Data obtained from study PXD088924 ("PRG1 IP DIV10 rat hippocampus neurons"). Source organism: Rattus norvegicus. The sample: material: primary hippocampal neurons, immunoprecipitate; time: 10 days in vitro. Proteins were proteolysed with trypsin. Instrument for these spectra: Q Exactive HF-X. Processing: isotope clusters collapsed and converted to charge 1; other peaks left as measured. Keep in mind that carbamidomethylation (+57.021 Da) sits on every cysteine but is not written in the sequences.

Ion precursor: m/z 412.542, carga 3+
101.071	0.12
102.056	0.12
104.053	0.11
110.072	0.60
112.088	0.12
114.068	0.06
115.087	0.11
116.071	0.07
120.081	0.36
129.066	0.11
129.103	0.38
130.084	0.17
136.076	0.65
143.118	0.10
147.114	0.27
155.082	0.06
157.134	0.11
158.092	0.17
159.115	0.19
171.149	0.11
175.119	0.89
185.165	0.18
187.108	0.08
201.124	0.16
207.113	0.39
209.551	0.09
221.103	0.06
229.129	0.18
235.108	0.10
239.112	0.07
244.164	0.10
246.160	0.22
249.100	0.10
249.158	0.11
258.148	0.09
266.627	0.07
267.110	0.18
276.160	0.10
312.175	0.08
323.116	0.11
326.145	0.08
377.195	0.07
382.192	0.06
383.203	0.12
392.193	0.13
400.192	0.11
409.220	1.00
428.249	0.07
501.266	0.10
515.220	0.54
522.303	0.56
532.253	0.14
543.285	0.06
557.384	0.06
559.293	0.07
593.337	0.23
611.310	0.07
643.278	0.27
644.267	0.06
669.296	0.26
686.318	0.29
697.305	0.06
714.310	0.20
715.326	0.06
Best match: GGREDQALYAR
Reliability: almost certain
Cleavages seen: 7 of 10
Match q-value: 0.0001
Protein: 5-hydroxymethyl-dUMP N-hydrolase (Dnph1, O35820)
Neutral mass: 1234.604 Da
Order taken from the database: G1-E4
Identified fragments:
y1: 175.119
y2: 246.160
y3: 409.220
y4: 522.303
y5: 593.337
b4: 400.192
b5: 515.220
b6: 643.278
b7: 714.310
y1-NH3: 158.092
y2-NH3: 229.129
y3-NH3: 392.193
a7: 686.318
internal YA-CO: 207.113
internal YA: 235.108
Imm-Q: 101.071
Imm-E: 102.056
Imm-R-NH3: 112.088
Imm-Y: 136.076